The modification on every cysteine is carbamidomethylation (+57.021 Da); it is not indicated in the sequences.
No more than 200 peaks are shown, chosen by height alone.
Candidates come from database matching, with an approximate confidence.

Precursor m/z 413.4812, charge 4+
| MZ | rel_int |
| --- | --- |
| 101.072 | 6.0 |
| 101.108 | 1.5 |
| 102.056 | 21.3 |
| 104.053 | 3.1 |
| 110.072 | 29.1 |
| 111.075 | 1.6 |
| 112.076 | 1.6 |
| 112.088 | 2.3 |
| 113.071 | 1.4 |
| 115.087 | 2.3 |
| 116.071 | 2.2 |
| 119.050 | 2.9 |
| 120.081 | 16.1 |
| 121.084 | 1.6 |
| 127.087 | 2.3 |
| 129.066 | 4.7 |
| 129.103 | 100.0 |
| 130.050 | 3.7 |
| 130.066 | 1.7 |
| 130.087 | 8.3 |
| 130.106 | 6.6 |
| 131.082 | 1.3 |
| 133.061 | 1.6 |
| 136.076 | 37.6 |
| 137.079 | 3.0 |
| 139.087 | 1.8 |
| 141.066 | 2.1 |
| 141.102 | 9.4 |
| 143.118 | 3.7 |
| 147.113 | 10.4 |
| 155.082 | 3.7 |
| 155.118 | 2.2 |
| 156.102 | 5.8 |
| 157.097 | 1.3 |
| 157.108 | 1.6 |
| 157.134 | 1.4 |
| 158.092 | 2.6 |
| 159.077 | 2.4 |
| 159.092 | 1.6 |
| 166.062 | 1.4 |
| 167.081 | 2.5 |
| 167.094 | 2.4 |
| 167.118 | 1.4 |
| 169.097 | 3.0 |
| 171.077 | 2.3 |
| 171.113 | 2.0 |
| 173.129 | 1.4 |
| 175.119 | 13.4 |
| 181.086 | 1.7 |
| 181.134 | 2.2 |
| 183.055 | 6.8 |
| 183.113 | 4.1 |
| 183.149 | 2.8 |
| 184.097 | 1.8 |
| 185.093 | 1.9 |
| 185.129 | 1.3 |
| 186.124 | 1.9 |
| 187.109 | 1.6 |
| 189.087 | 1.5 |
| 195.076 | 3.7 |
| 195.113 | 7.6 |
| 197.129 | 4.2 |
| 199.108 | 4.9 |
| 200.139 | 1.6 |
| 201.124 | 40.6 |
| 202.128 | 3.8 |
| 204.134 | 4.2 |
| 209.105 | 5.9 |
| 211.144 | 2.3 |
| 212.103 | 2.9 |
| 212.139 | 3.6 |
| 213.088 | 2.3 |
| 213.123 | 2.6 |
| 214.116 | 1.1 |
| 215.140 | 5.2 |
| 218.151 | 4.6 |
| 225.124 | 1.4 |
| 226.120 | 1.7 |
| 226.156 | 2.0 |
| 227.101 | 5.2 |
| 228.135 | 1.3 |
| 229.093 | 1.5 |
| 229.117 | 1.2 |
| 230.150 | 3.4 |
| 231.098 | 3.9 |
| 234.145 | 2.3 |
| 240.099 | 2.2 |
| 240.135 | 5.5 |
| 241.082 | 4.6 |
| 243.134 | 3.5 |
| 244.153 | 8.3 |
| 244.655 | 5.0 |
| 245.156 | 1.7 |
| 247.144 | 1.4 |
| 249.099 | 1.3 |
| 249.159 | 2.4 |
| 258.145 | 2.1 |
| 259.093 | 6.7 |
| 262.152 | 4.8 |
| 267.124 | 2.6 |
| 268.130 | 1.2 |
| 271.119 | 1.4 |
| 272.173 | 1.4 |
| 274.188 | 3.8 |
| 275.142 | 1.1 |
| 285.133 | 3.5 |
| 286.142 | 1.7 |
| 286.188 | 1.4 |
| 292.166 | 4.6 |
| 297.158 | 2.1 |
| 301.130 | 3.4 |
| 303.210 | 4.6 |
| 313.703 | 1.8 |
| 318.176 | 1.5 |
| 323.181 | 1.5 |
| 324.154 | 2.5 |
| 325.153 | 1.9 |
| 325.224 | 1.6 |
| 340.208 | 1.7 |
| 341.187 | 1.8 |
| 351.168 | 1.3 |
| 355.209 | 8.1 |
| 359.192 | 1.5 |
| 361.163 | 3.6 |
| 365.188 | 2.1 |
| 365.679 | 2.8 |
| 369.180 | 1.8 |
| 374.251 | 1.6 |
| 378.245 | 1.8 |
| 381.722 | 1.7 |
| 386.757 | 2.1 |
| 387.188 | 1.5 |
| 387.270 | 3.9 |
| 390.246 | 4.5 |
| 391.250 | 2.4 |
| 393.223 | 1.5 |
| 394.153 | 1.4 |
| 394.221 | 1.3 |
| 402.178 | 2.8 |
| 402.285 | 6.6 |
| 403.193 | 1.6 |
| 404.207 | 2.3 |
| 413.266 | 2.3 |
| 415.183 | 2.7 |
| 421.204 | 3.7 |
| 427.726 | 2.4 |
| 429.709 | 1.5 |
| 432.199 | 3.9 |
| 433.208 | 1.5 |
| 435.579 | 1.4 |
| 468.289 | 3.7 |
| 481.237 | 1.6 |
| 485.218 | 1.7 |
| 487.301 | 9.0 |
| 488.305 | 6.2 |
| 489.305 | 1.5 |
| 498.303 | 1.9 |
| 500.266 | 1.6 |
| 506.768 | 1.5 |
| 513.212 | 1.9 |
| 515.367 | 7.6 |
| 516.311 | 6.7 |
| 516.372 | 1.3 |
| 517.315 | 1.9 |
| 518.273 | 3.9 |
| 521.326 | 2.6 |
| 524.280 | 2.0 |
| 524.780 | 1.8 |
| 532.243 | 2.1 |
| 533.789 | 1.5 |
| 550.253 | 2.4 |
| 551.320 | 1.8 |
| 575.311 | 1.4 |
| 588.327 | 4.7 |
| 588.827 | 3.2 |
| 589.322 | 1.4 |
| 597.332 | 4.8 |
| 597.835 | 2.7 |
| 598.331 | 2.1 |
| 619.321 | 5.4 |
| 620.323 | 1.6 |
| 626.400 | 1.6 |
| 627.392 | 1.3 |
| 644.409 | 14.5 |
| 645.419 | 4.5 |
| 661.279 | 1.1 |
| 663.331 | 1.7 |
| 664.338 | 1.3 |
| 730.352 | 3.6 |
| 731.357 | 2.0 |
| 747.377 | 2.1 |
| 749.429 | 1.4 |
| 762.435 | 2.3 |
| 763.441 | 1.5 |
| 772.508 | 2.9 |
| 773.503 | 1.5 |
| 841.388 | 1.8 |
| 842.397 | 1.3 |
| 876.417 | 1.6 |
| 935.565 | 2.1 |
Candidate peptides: {"DITKEEYKEIVRK": "99%"}
Molecular formula: C73H123N19O24
Calculated mass: 1649.8988 Da
Precursor error: -1.9 ppm
Backbone bonds with an ion: 8 of 12
Measured neutral mass: 1649.896 Da
Stretches of unproven order: D1-I2, T3-K4, V11-R12
Annotation: imm K = 101.108, imm E = 102.056, imm R-NH3 = 112.088, y1-H2O = 129.103, y1-NH3 = 130.087, imm Y = 136.076, imm Y isotope = 137.079, y1 = 147.113, a2 = 201.124, a2 isotope = 202.128, b2 = 229.117, y2-NH3 = 286.188, y5-H2O 2+ = 313.703, internal TKE = 359.192, internal KEE-H2O = 369.180, y6-NH3 2+ = 378.245, y6 2+ = 386.757, internal KEE = 387.188, y3 = 402.285, y7 2+ = 468.289, internal EIVR = 498.303, y4 = 515.367, y4 isotope = 516.372, internal KEEY = 550.253, y9-H2O 2+ = 588.327, y9-H2O 2+ isotope = 588.827, y9 2+ = 597.332, y9 2+ isotope = 597.835, y5-H2O = 626.400, y5-NH3 = 627.392, y5 = 644.409, y6 = 772.508, y7 = 935.565

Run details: The specimen is from Homo sapiens. Conditions of this sample: material: peripheral blood mononuclear cells; treatment: inflammatory stimulation; extract: nuclear proteins; method: Q Exactive LC-MS/MS. Digestion enzyme: trypsin. The fragmentation method was HCD.